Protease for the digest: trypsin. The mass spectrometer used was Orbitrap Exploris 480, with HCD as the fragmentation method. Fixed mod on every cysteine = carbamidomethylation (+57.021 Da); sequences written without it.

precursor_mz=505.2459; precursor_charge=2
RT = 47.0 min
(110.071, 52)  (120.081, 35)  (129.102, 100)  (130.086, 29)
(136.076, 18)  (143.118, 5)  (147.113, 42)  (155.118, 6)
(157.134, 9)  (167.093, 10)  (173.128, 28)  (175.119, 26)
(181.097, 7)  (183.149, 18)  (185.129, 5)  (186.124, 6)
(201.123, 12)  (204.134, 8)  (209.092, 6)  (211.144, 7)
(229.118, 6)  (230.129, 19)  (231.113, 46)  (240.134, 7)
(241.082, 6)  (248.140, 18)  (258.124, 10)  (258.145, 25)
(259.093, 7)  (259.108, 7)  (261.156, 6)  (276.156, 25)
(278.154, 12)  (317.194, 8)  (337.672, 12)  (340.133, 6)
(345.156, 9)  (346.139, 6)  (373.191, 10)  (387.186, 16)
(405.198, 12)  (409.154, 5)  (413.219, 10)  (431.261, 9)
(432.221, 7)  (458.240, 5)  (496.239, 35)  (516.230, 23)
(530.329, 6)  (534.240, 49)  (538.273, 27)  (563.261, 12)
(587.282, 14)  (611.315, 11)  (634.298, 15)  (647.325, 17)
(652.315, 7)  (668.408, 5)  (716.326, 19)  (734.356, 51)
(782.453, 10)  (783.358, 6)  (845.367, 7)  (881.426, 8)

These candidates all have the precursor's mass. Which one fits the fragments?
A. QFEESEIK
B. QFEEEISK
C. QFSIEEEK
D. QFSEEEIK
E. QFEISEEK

Option C: QFSIEEEK. Matched b and y ion counts: 3 for A, 3 for B, 7 for C, 4 for D and 5 for E.

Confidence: 99%
What each peak is: y(1)+ 147.113; y(2)+ 276.156; y(3)+ 405.198; y(4)+ 534.240; y(5)+ 647.325; y(6)+ 734.356; y(7)+ 881.426; y(1)-H2O+ 129.102; y(1)-NH3+ 130.086; y(2)-H2O+ 258.145; y(3)-H2O+ 387.186; y(4)-H2O+ 516.230; b(2)-H2O+ 258.124; b(2)-NH3+ 259.108; b(3)-H2O+ 345.156; b(3)-NH3+ 346.139; b(4)-H2O+ 458.240; b(5)-H2O+ 587.282; b(6)-H2O+ 716.326; b(7)-H2O+ 845.367; a(2)+ 248.140; p-H2O++ 496.239; int. SI-CO 173.128; int. SI 201.123; int. EE-H2O 241.082; int. EE 259.093; immonium F 120.081